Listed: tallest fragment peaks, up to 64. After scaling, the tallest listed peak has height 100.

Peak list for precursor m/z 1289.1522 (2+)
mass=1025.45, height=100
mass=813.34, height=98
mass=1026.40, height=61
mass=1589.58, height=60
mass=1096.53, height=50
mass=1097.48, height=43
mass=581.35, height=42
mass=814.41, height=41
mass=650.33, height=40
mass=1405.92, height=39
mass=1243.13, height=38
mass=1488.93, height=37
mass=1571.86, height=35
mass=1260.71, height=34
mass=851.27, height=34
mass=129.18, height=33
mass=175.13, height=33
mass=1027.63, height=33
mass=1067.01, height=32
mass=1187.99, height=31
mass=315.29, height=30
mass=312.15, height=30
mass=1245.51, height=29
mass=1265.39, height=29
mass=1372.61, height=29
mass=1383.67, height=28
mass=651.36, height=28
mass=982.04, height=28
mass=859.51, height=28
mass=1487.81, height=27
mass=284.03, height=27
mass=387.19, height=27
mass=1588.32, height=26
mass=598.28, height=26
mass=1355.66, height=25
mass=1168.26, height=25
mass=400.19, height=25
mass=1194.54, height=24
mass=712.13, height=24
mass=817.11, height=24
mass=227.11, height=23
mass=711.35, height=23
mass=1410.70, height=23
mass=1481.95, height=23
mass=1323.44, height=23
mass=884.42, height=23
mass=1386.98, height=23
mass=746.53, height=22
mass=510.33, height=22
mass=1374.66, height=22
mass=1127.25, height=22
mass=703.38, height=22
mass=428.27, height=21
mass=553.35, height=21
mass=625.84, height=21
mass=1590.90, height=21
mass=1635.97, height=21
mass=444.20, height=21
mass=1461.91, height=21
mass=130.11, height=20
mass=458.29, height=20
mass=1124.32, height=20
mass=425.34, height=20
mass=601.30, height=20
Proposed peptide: STLINSLFLTDLYAPDYPGPSHR
Confidence: near certain
Mass error: -0.5 ppm
Explained intensity: 39%
Bond coverage: 10 of 22
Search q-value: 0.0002
Stretches of unproven order: S1-F8, L9-T10, L12-Y13, P15-D16, G19-S21
Fragment matches: {"175.13": "y1", "284.03": "b3-H2O", "312.15": "y2", "387.19": "a4", "553.35": "y5", "598.28": "b6-H2O", "650.33": "y6", "711.35": "b7-H2O", "813.34": "y7", "814.41": "y7 iso1", "851.27": "y15++", "859.51": "b8-NH3", "1025.45": "y9", "1026.40": "y9 iso1", "1096.53": "y10", "1097.48": "y10 iso1", "1355.66": "y12-NH3", "1372.61": "y12", "1487.81": "y13"}

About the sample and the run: The sample comes from Xenopus laevis. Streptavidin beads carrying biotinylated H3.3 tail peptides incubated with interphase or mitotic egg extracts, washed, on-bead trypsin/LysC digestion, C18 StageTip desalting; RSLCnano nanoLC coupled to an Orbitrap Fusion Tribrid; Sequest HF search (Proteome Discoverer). Recorded for this sample: material: egg extract; extract: biotinylated H3.3 N-terminal tail peptide pull-down, streptavidin beads. Cleavage enzyme: trypsin. Fragmentation | HCD. Fragments were measured at unit resolution, so match them within 0.5 m/z.